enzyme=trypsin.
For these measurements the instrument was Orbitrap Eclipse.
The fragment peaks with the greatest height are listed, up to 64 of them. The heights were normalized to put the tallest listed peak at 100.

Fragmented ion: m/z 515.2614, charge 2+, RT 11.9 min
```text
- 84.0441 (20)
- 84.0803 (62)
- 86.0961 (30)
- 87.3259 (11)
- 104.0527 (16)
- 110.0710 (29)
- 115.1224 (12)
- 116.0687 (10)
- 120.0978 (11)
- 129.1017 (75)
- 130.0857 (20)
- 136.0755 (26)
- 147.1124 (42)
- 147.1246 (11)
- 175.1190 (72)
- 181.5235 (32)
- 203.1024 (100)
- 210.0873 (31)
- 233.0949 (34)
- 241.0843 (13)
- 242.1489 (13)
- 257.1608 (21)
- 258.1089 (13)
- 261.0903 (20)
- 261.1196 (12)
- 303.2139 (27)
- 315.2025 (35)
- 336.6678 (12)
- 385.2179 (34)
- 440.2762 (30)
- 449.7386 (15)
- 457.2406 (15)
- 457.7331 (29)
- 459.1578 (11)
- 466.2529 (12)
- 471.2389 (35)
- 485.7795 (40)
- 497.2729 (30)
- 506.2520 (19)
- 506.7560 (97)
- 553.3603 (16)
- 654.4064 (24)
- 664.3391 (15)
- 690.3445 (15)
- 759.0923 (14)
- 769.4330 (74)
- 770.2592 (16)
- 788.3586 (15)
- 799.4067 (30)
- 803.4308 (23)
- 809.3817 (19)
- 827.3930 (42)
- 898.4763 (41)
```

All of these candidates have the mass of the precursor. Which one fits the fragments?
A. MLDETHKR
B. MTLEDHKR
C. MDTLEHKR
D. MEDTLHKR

Answer: D (MEDTLHKR). A count of matched b and y ions gives 5 for A, 6 for B, 5 for C and 10 for D.

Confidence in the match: 0.99
Peaks accounted for: 175.1190 y(1), 303.2139 y(2), 440.2762 y(3), 553.3603 y(4), 654.4064 y(5), 769.4330 y(6), 385.2179 y(6)++, 898.4763 y(7), 449.7386 y(7)++, 261.0903 b(2), 459.1578 b(4)-H2O, 233.0949 a(2), 506.2520 precursor-H2O++, 84.0441 imm E-H2O, 84.0803 imm K-NH3, 86.0961 imm L/I, 104.0527 imm M, 110.0710 imm H